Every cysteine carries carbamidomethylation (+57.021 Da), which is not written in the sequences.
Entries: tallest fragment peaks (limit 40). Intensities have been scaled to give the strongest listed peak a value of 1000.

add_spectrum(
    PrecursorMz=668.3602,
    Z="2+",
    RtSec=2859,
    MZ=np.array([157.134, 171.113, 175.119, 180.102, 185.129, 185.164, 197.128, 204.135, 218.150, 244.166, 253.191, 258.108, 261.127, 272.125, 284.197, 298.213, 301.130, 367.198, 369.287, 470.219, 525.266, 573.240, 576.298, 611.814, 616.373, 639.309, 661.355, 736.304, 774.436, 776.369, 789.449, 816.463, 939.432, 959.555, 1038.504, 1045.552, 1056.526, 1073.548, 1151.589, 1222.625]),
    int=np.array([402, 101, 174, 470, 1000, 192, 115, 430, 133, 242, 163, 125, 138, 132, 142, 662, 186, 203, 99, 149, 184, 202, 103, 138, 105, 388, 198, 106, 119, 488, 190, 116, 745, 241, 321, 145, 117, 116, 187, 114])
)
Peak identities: a2 157.134 | b2 185.129 | y2 204.135 | internal ALV 284.197 | b3 298.213 | internal YH 301.130 | y3 367.198 | y8++ 470.219 | y5 525.266 | y10++ 576.298 | y11++ 611.814 | y6 639.309 | y7 776.369 | y8 939.432 | y9 1038.504 | y10 1151.589 | y11 1222.625
Call: IALVYHNSAYGK [99%]
Mods: none; Chemical formula: C62H94N16O17; Calculated mass: 1334.6983 Da; Mass error: +5.7 ppm; Explained intensity: 61%; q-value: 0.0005; Stretches of unproven order: S8-A9, G11-K12

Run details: The digesting enzyme was trypsin. Instrument = Q Exactive.